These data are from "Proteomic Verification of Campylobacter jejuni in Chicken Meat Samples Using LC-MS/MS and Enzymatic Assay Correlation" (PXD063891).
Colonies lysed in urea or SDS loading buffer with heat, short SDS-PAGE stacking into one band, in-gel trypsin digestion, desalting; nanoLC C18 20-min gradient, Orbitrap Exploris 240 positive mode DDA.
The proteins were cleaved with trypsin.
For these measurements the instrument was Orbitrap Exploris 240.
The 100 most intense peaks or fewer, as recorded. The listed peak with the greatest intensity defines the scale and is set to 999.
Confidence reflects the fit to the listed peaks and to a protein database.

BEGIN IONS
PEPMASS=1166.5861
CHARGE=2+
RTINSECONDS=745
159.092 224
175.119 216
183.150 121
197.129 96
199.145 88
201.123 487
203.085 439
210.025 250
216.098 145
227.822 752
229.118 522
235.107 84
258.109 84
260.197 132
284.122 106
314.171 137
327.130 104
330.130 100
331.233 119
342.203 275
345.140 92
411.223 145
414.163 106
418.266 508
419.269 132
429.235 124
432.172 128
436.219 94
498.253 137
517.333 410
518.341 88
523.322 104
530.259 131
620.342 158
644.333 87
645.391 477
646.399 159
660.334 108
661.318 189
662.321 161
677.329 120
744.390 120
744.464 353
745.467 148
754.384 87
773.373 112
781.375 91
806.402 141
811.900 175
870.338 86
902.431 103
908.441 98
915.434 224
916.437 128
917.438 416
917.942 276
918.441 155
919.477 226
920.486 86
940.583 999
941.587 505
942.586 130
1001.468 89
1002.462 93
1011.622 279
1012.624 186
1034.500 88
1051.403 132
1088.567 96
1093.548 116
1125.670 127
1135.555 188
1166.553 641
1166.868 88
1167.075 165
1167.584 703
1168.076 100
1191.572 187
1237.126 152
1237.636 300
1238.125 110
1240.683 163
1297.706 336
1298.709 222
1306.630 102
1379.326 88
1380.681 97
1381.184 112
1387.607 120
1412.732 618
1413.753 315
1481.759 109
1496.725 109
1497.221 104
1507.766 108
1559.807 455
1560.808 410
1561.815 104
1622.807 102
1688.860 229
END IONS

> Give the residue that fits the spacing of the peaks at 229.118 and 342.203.
Between the peaks lies a gap of 113.085, matching leucine or isoleucine (L/I), for which the residue mass is 113.084.

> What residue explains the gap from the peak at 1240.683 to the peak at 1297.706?
The spacing of 57.023 matches glycine (G), whose residue mass is 57.021.

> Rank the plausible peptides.
1) DLLSSQEFDGDNAPVVQVSALK [99%]

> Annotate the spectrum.
y2 (260.20); y3 (331.23); y4 (418.27); y5 (517.33); y6 (645.39); y7 (744.46); y9 (940.58); y10 (1011.62); y11 (1125.67); y12 (1240.68); y13 (1297.71); y14 (1412.73); y15 (1559.81); y16 (1688.86); b2 (229.12); b3 (342.20); b4 (429.24); b6 (644.33); b7 (773.37); b4-H2O (411.22); b5-H2O (498.25); b8-H2O (902.43); a2 (201.12); internal PV (197.13); internal VV (199.15); internal SQ (216.10); internal QE (258.11); internal SQE-H2O (327.13); internal SQE (345.14); internal SSQE (432.17); internal PVVQV (523.32); y4+i (419.27); y5+i (518.34); y6+i (646.40); y7+i (745.47); y9+i (941.59); y9+2i (942.59); y10+i (1012.62); y13+i (1298.71); y15+i (1560.81); y15+2i (1561.82)